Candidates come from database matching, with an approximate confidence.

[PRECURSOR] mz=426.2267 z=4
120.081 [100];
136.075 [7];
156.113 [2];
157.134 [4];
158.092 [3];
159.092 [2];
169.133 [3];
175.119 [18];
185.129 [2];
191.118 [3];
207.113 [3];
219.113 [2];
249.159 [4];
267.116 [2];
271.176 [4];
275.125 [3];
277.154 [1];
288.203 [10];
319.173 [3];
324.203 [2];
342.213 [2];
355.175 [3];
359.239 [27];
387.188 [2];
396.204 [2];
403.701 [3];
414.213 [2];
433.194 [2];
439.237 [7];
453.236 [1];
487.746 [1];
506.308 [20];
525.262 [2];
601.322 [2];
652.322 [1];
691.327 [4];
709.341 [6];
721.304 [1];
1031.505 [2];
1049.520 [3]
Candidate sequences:
- LYHHTGPVSGFFALR	high, 99%
PTMs: none
Monoisotopic mass: 1700.8787 Da
Precursor error: -0.6 ppm
Matched intensity: 89%
Cleavages seen: 11 of 14
Neutral mass: 1700.878 Da
Residues whose order the peaks leave open: L1-Y2, H4-T5, S9-G10
Fragment annotation: immonium F 120.08, immonium Y 136.08, internal AL-28 157.13, y1-17 158.09, y1 175.12, internal AL 185.13, internal FA-28 191.12, internal FA 219.11, a2 249.16, y2-17 271.18, internal HH 275.13, b2 277.15, y2 288.20, y3-17 342.21, b6(2+) 355.18, y3 359.24, b3-18 396.20, b7(2+) 403.70, b3 414.21, internal HHTG 433.19, b8(2+) 453.24, b9-18(2+) 487.75, y4 506.31, b10(2+) 525.26, b5 652.32, b6-18 691.33, b6 709.34, b10-18 1031.51, b10 1049.52

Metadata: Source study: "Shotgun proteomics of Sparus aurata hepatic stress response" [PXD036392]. Sample from Sparus aurata. Experimental condition: material: liver; trial: overcrowding; time: 54 days. The proteins underwent trypsin digestion. Spectrometer: Q Exactive.